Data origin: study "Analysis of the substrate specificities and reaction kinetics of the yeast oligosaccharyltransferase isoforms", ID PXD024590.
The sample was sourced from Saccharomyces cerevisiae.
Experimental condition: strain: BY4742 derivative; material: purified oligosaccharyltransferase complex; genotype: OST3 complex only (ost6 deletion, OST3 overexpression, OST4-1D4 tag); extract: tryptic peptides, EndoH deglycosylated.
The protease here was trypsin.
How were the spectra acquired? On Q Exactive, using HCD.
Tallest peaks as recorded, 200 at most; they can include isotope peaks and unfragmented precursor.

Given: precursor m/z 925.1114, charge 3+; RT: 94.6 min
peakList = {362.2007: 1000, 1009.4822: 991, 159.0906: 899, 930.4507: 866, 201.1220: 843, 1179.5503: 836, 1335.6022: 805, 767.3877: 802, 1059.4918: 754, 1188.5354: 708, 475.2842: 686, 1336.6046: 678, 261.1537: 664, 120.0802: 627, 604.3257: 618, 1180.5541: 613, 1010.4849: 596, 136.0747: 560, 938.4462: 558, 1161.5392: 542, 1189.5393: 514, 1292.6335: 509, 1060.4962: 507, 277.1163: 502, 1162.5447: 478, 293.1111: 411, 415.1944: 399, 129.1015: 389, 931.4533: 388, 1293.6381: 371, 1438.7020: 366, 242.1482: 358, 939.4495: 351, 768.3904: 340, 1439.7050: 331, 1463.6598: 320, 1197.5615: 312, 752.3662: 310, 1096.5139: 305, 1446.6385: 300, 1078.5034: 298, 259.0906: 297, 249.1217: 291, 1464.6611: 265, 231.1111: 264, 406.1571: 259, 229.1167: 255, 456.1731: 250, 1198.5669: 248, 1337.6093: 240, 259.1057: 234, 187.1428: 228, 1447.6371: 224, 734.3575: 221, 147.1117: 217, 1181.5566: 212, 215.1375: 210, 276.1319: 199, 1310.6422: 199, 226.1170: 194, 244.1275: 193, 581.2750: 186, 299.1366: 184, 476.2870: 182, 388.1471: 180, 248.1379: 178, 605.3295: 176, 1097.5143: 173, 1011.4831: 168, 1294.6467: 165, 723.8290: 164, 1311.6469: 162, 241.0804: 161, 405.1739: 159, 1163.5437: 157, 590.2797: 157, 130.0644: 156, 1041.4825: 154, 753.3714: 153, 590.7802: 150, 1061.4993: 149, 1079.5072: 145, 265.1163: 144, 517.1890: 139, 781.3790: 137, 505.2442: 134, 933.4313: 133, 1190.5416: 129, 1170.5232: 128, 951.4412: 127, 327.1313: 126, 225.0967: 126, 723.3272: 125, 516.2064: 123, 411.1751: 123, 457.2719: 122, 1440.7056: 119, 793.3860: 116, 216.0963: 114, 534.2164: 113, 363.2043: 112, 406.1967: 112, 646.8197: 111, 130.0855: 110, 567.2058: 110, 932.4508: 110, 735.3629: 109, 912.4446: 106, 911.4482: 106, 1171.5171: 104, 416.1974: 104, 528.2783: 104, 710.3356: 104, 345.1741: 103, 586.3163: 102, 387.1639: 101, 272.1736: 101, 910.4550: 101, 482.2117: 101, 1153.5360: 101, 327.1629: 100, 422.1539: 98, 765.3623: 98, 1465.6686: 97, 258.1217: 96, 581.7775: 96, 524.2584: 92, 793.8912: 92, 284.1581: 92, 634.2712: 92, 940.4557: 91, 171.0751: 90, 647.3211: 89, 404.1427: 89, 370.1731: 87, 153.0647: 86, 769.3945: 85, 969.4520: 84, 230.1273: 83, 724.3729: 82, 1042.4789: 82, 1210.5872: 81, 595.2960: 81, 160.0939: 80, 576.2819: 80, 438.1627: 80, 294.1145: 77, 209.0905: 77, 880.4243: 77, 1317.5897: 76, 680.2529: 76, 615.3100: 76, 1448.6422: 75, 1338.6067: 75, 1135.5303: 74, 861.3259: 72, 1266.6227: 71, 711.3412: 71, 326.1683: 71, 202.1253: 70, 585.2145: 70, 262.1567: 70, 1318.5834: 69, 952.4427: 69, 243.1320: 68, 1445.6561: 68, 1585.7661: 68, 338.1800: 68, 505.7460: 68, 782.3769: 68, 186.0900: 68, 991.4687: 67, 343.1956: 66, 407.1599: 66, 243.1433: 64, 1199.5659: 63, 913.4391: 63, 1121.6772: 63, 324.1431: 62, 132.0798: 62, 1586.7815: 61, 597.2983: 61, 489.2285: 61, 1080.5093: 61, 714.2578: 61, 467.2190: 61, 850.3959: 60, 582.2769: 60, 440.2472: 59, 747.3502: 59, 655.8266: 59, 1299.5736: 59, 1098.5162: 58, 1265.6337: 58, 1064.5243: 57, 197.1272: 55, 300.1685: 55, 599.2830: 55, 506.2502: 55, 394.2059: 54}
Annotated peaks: 362.20 [y3], 1009.48 [b8], 159.09 [imm. W], 930.45 [y7], 201.12 [a2], 1179.55 [b10-H2O], 1335.60 [y10], 767.39 [y6], 1059.49 [y8], 1188.54 [y9], 475.28 [y4], 1336.60 [y10 iso1], 261.15 [y2], 120.08 [imm. F], 604.33 [y5], 1180.55 [b10-H2O iso1], 1010.48 [b8 iso1], 136.07 [imm. Y], 938.45 [b7], 1189.54 [y9 iso1], 1292.63 [b11-H2O], 1060.50 [y8 iso1], 277.12 [int FE], 293.11 [int EY], 415.19 [b3], 129.10 [y1-H2O], 931.45 [y7 iso1], 1293.64 [b11-H2O iso1], 1438.70 [b12], 242.15 [int IQ], 939.45 [b7 iso1], 768.39 [y6 iso1], 1439.71 [b12 iso1], 1463.66 [y11], 1197.56 [b10], 752.37 [b6], 1096.51 [b9], 1446.64 [y11-NH3], 1078.50 [b9-H2O], 259.09 [int EE], 249.12 [int FE-CO], 1464.66 [y11 iso1], 406.16 [int FEE], 229.12 [b2], 456.17 [int EYY], 1198.57 [b10 iso1], 1337.61 [y10 iso2], 259.11 [int FE-H2O], 187.14 [int TI-CO], 1447.64 [y11-NH3 iso1], 734.36 [b6-H2O], 147.11 [y1], 1181.56 [b10-H2O iso2], 215.14 [int TI], 276.13 [int QF], 1310.64 [b11], 244.13 [y2-NH3], 299.14 [int YY-CO], 476.29 [y4 iso1], 388.15 [int FEE-H2O], 248.14 [int QF-CO], 605.33 [y5 iso1], 1097.51 [b9 iso1], 1011.48 [b8 iso2], 1294.65 [b11-H2O iso2], 723.83 [y11-H2O^2 iso1], 1311.65 [b11 iso1], 241.08 [int EE-H2O], 405.17 [int QFE], 590.28 [b10-H2O^2], 1041.48 [y8-H2O], 753.37 [b6 iso1], 590.78 [b10-H2O^2 iso1], 1061.50 [y8 iso2], 1079.51 [b9-H2O iso1], 265.12 [int EY-CO], 505.24 [b8^2], 1190.54 [y9 iso2], 1170.52 [y9-H2O], 327.13 [int YY], 225.10 [int SH], 723.33 [y11-H2O^2], 411.18 [int SHW], 457.27 [y4-H2O], 1440.71 [b12 iso2], 793.39 [b13^2], 216.10 [int TN], 534.22 [int QFEE], 363.20 [y3 iso1], 406.20 [int YEL], 646.82 [b11-H2O^2], 130.09 [y1-NH3], 932.45 [y7 iso2], 735.36 [b6-H2O iso1], 912.44 [y7-H2O], 1171.52 [y9-H2O iso1], 416.20 [b3 iso1], 528.28 [b4], 345.17 [y3-NH3], 586.32 [y5-H2O], 387.16 [int QFE-H2O], 272.17 [int IW-CO], 910.46 [a7], 482.21 [int SHWA], 422.15 [int EEY], 1465.67 [y11 iso2], 258.12 [int WA], 524.26 [int WLSH], 793.89 [b13^2 iso1], 940.46 [b7 iso2], 647.32 [b11-H2O^2 iso1], 404.14 [int EEY-H2O], 769.39 [y6 iso2], 230.13 [int WA-CO], 724.37 [a6], 1042.48 [y8-H2O iso1], 160.09 [imm. W iso1], 438.16 [int EYY-H2O], 294.11 [int EY iso1], 1317.59 [y10-H2O], 615.31 [b5], 1448.64 [y11-NH3 iso2], 1338.61 [y10 iso3], 202.13 [a2 iso1], 585.21 [int EEYY], 262.16 [y2 iso1], 1318.58 [y10-H2O iso1], 243.13 [int EL], 1445.66 [y11-H2O], 1585.77 [b13], 338.18 [int LSH], 505.75 [b8^2 iso1], 991.47 [b8-H2O], 343.20 [int TIQ], 407.16 [int FEE iso1], 243.14 [y2-H2O], 1199.57 [b10 iso2], 324.14 [int HW], 1586.78 [b13 iso1], 597.30 [b5-H2O], 1080.51 [b9-H2O iso2], 655.83 [b11^2], 1098.52 [b9 iso2], 197.13 [int TI-H2O], 300.17 [int IW], 599.28 [b10^2], 506.25 [b8^2 iso2]
Candidate: DIWLSHWASTIQFEEYYELTNK (99%)
Mods: none
Precursor mass error: +1.9 ppm
Organism: Saccharomyces cerevisiae
Neutral mass: 2772.312 Da
Residues the ladder does not order: D1-I2